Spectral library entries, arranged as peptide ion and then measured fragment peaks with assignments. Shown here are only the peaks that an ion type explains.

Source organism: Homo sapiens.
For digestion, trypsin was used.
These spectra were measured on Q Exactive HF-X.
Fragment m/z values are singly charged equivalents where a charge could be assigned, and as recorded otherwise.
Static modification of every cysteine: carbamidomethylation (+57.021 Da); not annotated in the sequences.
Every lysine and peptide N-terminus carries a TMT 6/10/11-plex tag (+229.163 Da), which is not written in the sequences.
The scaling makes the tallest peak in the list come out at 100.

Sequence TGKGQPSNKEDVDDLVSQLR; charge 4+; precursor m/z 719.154
2873.602,100 (precursor)
2543.389,4 (y19)
2440.333,3 (b17-H2O)
2371.313,4 (b16)
2272.245,10 (b15)
2159.160,35 (b14)
2141.143,3 (b14-H2O)
2044.133,10 (b13)
1944.029,8 (y15)
1830.037,28 (b11)
1715.010,3 (b10)
1288.641,2 (y11)
1228.708,2 (b8)
1159.601,3 (y10)
1044.571,10 (y9)
945.505,5 (y8)
930.580,15 (b5)
902.585,9 (a5)
830.476,9 (y7)
802.521,2 (b4)
715.449,12 (y6)
602.364,3 (y5)
503.295,3 (y4)
331.219,2 (b1)
271.177,3 (y2-NH3)
230.171,15 (intact tag)
175.119,11 (y1)
158.093,2 (y1-NH3)
How sure: near certain, 99%

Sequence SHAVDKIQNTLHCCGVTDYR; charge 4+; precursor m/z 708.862
1665.969,21 (b11)
1637.974,7 (a11)
1552.890,22 (b10)
1451.841,20 (b9)
1209.737,22 (b7)
1096.652,16 (b6)
739.398,3 (b5)
669.403,5 (b8++)
525.299,13 (b3)
454.262,6 (b2)
446.604,4 (b8+++)
378.091,4 (internal-CCG)
338.183,100 (y2)
321.157,5 (y2-NH3)
317.204,6 (b1)
298.097,3 (internal-HC)
230.171,35 (intact tag)
227.634,5 (b2++)
175.119,21 (y1)
136.076,9 (Y immonium)
110.072,54 (H immonium)
How sure: near certain, 99%

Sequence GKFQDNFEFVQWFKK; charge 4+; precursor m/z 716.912
1798.959,14 (b11)
1670.902,18 (b10)
1571.831,45 (b9)
1543.837,13 (a9)
1440.881,15 (y7)
1424.758,80 (b8)
1396.767,16 (a8)
1295.719,26 (b7)
1293.812,12 (y6)
1267.722,21 (a7)
1194.744,22 (y5)
1148.650,43 (b6)
1066.686,31 (y4)
1034.607,74 (b5)
919.579,13 (b4)
880.605,21 (y3)
763.525,11 (a3)
733.536,15 (y2)
376.277,32 (y1)
230.171,100 (intact tag)
159.092,13 (W immonium)
120.081,46 (F immonium)
How sure: near certain, 99%

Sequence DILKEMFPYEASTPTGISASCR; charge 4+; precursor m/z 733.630
1795.977,8 (b11)
1335.779,100 (b7)
1307.784,30 (a7)
1188.710,69 (b6)
1160.712,10 (a6)
1057.670,39 (b5)
948.460,42 (y9)
928.625,8 (b4)
851.407,14 (y8)
750.358,15 (y7)
580.252,19 (y5)
493.220,5 (y4)
390.167,11 (internal-PYE)
345.198,6 (b1)
261.124,9 (internal-PY)
256.130,6 (internal-PTG)
233.129,12 (internal-PY-CO)
230.171,28 (intact tag)
199.108,6 (internal-TP)
175.120,11 (y1)
171.113,8 (internal-GI)
136.076,8 (Y immonium)
120.081,17 (F immonium)
102.055,7 (E immonium)
How sure: near certain, 99%